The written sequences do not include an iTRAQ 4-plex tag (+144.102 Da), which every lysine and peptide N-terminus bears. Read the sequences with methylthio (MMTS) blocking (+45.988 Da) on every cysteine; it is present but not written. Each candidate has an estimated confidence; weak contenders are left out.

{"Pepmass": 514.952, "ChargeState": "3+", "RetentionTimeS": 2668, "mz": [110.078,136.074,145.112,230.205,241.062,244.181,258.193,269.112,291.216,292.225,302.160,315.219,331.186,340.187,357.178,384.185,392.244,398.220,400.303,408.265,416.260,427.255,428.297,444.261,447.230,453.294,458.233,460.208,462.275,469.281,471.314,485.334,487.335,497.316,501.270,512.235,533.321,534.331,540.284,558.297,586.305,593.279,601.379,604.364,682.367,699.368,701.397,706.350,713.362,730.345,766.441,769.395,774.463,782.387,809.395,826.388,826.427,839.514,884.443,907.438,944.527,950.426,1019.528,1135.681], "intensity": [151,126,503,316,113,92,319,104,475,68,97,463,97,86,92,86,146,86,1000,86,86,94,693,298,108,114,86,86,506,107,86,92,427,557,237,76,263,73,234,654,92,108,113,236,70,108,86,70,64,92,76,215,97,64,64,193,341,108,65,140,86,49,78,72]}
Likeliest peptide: VAEGGPNGLAAGNK [0.99]
Mods: only the fixed ones; Share of listed intensity explained: 39%; Backbone bonds with an ion: 11 of 13; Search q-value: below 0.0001; From protein: DNA-directed RNA polymerase subunit beta (rpoB, B5ELX2); Position in protein: 992-1005; Organism: Acidithiobacillus ferrooxidans; Observed mass: 1541.834 Da; Order taken from the database: P6-N7, G12-N13
Ion assignments:
y1	291.22
y3	462.28
y4	533.32
y5	604.36
y7	774.46
b1	244.18
b2	315.22
b3	444.26
b4	501.27
b5	558.30
b7	769.40
b8	826.43
b5-H2O	540.28
b8-NH3	809.40
a3	416.26
intact tag	145.11

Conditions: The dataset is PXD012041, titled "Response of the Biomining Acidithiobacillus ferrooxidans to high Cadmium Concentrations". Organism(s): Acidithiobacillus ferrooxidans ATCC 53993. Conditions of this sample: strain: ATCC 53993; material: cells; itraq mix: control (114), adapted to 100 mM CdSO4 (115), 60 min shock in 75 mM CdSO4 (116). Proteolysis: trypsin. Recorded on TripleTOF 5600.